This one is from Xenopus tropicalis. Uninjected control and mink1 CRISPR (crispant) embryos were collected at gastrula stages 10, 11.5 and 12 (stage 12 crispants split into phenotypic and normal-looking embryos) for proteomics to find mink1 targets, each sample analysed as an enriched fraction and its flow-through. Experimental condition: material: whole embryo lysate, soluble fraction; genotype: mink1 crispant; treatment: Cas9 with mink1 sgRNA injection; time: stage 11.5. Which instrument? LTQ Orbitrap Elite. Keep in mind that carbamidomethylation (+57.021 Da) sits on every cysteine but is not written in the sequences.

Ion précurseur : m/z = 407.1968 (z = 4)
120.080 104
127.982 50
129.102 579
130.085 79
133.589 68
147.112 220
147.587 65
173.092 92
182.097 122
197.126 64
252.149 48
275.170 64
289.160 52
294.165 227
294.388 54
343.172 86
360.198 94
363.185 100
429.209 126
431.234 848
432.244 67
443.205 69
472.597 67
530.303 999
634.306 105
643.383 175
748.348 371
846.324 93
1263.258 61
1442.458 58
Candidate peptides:
* RHS[Phospho]AEANHLVAQGR - near certain
Modified residues: phosphorylation on S3
Precursor error: -0.2 ppm
Explained intensity: 66%
Bonds covered: 6 of 13
Protein: Formin-binding protein 1-like (fnbp1l, Q6GUF4)
Peaks accounted for: 360.20 y3; 431.23 y4; 530.30 y5; 643.38 y6; 294.17 b2; 147.59 b2++; 846.32 b7; 343.17 y3-NH3; 363.19 b3-H3PO4; 182.10 b3-H3PO4++; 634.31 b6-H3PO4; 748.35 b7-H3PO4; 443.21 b8-H3PO4++; 432.24 y4 13C